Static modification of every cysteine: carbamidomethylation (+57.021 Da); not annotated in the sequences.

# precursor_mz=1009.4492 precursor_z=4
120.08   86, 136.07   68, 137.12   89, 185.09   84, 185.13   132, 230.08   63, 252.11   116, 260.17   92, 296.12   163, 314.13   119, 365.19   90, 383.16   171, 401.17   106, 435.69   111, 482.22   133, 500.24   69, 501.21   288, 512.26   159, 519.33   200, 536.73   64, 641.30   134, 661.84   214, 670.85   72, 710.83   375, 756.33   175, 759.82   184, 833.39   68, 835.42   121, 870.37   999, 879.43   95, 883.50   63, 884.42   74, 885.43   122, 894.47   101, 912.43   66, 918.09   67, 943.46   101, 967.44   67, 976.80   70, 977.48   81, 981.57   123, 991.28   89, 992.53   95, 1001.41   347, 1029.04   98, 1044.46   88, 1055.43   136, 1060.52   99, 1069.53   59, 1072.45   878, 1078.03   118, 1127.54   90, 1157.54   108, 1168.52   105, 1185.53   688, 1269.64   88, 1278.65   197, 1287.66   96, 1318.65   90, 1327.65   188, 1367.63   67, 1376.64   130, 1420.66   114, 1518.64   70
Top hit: no reliable match
Measured neutral mass: 4033.768 Da

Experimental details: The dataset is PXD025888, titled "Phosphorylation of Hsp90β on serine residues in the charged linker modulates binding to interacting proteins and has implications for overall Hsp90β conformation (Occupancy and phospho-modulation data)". Taxon: Homo sapiens. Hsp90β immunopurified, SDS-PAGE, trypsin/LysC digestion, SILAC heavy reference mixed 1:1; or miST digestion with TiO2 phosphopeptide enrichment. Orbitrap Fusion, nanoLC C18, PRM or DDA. MS used: Orbitrap Fusion.